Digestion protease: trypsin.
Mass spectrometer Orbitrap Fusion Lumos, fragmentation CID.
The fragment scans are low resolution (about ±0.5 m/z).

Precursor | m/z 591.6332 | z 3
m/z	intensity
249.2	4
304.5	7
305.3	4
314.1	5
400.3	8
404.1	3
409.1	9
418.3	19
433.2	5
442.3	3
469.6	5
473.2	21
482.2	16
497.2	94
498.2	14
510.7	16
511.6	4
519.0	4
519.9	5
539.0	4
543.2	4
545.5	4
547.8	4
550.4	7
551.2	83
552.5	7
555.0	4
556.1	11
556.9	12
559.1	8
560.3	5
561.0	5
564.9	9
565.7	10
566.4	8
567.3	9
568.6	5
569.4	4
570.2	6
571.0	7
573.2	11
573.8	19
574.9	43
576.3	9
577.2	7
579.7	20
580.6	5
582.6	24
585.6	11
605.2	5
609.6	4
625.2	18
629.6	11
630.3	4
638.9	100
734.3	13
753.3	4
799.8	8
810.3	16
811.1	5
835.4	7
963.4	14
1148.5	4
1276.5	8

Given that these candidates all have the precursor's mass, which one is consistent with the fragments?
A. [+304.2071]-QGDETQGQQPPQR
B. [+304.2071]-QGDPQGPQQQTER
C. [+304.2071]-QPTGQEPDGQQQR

(A)
b and y ion matches: 15 for A, 3 for B and 3 for C.

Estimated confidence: 99%
Annotated peaks: 400.3: y3, 497.2: y4, 249.2: y4^2, 625.2: y5, 753.3: y6, 810.3: y7, 469.6: y8^2, 433.2: b1, 605.2: b3, 734.3: b4, 835.4: b5, 418.3: b5^2, 963.4: b6, 482.2: b6^2, 510.7: b7^2, 1148.5: b8, 574.9: b8^2, 1276.5: b9, 638.9: b9^2, 799.8: b12^2, 565.7: b8-18^2, 473.2: b2-17 or b6-18^2, 585.6: precursor-18^3, 498.2: y4+i, 811.1: y7+i